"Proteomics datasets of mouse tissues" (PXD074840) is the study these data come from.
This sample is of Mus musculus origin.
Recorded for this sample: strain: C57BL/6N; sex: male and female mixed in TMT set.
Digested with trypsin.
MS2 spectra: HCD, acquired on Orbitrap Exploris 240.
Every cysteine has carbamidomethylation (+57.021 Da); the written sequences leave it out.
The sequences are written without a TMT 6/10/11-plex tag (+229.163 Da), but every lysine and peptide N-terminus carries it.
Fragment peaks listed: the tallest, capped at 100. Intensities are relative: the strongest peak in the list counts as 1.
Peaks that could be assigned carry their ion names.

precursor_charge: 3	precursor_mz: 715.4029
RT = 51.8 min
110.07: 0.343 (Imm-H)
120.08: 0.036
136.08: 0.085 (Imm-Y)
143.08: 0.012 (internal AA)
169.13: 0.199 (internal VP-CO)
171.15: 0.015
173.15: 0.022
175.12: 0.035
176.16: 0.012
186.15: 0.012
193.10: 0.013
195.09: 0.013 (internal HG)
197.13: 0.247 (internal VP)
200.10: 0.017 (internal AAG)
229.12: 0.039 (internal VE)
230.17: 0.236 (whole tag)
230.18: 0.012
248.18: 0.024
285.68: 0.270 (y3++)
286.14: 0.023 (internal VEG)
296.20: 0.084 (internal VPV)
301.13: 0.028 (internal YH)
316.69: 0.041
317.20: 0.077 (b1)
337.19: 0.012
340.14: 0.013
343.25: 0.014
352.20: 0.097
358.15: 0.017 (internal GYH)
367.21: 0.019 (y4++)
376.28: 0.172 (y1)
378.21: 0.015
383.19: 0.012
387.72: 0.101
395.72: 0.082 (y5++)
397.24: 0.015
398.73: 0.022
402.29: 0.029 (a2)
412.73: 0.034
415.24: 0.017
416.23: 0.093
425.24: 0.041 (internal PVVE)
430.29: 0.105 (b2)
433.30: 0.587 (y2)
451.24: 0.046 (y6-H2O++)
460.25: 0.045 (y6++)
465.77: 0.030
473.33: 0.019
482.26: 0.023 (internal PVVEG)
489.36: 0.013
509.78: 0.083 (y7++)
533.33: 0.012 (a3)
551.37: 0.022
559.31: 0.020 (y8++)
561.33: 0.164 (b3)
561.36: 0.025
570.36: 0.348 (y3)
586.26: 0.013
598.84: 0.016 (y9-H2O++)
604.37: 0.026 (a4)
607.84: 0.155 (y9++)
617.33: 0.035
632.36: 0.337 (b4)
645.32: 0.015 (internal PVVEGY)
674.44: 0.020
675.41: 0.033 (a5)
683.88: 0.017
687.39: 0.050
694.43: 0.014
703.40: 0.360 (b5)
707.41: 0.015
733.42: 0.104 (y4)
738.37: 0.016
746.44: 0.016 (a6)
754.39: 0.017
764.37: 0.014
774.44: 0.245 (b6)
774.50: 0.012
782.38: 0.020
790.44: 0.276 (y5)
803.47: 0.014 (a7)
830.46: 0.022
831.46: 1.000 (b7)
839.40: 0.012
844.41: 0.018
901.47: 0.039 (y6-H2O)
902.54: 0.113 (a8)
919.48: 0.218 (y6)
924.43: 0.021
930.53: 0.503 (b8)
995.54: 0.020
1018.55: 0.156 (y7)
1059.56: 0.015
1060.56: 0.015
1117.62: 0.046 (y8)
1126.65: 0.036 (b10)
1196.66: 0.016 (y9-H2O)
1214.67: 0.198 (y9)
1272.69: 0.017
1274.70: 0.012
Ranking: {"SIMAAAGVPVVEGYHGK": 0.99}
Chemical formula: C91[13C]8H160N22[15N]2O26S
Calculated monoisotopic mass: 2143.1865 Da
Intensity explained: 86%
Organism: Mus musculus